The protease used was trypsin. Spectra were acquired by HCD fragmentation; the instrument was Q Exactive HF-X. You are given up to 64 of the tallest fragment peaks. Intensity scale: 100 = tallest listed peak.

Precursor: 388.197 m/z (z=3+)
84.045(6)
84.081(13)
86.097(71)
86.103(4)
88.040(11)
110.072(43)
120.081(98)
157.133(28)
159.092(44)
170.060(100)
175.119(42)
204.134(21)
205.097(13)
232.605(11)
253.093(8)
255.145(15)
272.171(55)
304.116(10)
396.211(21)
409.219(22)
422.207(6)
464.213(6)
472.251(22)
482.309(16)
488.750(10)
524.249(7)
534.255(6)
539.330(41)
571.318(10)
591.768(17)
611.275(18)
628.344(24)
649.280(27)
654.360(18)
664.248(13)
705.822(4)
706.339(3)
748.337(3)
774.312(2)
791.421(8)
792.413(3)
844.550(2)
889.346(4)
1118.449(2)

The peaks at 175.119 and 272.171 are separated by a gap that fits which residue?
The interval measures 97.052 and matches proline (P), residue mass 97.053.

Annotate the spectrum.
m/z 175.119: y_1
m/z 272.171: y_2
m/z 482.309: y_4
m/z 539.330: y_5
m/z 654.360: y_6
m/z 791.421: y_7
m/z 396.211: y_7²⁺
m/z 488.750: y_9²⁺
m/z 255.145: y_2-NH3
m/z 304.116: b_5-NH3²⁺
m/z 664.248: b_6-NH3
m/z 253.093: int(HD)
m/z 84.045: imm. Q-NH3
m/z 86.097: imm. L/I
m/z 88.040: imm. D
m/z 110.072: imm. H
m/z 159.092: imm. W

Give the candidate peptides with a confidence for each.
WGQHDGPLPR
Reliability: high, 99%
Likely also present: AALDDRYHSDFSR, charge 4, m/z 388.93; its peaks: y_3 409.219, y_4 524.249, y_5 611.275, y_6 748.337